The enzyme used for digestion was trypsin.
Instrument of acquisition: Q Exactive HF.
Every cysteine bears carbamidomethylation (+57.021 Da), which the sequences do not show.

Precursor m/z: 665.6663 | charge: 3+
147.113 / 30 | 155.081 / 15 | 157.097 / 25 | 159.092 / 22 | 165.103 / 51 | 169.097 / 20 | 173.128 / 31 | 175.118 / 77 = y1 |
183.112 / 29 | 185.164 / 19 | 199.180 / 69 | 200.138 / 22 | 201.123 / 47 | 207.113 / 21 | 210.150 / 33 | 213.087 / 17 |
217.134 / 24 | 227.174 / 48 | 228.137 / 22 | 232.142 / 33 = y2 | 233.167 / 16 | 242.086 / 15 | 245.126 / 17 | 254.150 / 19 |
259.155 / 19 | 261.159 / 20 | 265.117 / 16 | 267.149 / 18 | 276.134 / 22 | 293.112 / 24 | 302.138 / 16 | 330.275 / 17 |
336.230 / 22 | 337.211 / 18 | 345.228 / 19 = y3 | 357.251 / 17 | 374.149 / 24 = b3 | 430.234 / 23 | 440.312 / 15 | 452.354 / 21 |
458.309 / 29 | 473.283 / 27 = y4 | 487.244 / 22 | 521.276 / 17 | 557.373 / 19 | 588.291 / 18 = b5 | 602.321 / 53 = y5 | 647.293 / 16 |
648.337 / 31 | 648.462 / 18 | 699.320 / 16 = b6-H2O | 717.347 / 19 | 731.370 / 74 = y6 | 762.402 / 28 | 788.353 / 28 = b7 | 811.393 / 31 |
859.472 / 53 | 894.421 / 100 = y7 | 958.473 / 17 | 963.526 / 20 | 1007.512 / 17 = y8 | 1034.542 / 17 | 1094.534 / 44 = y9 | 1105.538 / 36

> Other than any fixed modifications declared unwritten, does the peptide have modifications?
Nope.

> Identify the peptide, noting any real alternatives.
#1 CVNLTEALSLYEEQLGR, probability 0.99

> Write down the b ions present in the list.
b3, b5 and b7.

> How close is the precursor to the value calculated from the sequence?
Calc. m/z 665.6666, error -0.4 ppm.

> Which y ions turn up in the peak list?
y1, y2, y3, y4, y5, y6, y7, y8 and y9.

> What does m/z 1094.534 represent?
m/z 1094.534 is identified as y9, representing the last 9 residues (SLYEEQLGR), charge 1+.